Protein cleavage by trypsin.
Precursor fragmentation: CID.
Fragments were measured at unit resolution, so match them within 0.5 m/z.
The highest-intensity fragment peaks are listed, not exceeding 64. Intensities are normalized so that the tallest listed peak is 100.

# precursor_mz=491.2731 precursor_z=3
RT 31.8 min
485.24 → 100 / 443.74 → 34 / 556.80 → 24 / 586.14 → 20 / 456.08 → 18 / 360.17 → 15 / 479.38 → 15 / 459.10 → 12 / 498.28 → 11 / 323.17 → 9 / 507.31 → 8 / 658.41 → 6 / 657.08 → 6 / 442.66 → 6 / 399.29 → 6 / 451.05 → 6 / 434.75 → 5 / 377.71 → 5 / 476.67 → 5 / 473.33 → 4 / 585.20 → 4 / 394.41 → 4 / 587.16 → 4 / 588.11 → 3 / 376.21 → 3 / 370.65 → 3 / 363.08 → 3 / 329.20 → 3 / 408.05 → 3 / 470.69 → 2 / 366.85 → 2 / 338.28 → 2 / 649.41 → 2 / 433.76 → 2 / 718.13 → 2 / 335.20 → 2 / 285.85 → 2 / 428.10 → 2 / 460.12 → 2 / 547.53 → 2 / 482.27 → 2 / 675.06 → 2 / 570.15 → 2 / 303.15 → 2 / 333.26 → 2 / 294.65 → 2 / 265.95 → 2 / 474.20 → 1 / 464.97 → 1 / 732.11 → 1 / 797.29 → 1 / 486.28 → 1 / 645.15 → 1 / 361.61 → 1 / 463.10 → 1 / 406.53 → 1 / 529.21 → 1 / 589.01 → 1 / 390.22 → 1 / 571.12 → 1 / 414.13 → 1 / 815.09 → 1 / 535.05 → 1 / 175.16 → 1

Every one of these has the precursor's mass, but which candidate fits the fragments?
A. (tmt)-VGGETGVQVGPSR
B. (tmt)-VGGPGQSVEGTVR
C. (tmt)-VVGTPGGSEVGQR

(tmt)-VVGTPGGSEVGQR, listed as C.

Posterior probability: 0.99
Peak labels: [(360.17, "y3"), (459.10, "y4"), (338.28, "y6++"), (443.74, "y9++"), (586.14, "b4"), (370.65, "b6++"), (399.29, "b7++"), (442.66, "b8++"), (507.31, "b9++"), (556.80, "b10++"), (585.20, "b11++"), (649.41, "b12++"), (498.28, "b9-H2O++"), (460.12, "y4 isotope"), (587.16, "b4 isotope")]